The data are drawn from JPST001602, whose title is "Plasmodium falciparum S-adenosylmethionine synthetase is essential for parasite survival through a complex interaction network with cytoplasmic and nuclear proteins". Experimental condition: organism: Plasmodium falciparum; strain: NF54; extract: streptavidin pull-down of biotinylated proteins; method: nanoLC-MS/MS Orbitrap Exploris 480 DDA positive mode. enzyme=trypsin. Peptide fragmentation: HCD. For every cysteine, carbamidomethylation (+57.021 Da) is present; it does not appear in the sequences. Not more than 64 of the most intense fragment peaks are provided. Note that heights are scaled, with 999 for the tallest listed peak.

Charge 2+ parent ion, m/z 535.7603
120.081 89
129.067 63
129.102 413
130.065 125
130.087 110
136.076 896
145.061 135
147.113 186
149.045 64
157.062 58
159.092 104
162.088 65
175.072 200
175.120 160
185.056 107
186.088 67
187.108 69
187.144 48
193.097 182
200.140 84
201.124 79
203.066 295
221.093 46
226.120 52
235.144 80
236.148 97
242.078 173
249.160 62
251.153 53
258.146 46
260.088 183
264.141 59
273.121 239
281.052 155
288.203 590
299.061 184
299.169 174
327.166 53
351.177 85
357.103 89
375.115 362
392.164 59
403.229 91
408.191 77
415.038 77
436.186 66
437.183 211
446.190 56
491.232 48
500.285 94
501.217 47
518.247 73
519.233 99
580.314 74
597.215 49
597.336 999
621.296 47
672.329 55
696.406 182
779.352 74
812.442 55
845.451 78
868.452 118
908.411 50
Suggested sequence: DSGDVPPDLR
Chance of being right: 99%
PTMs: none | Chemical formula: C44H71N13O18 | Backbone bonds with an ion: 8 of 9 | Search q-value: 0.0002 | Measured neutral mass: 1069.506 Da | Order taken from the database: D1-S2
Peak annotations: 597.34 = y5, 288.20 = y2, 375.12 = b4, 203.07 = b2, 175.07 = a2, 260.09 = b3, 696.41 = y6, 299.17 = y5++, 242.08 = b3-H2O, 175.12 = y1, 145.06 = SG internal, 868.45 = y8, 185.06 = b2-H2O, 500.29 = y4, 403.23 = y3, 357.10 = b4-H2O, 580.31 = y5-NH3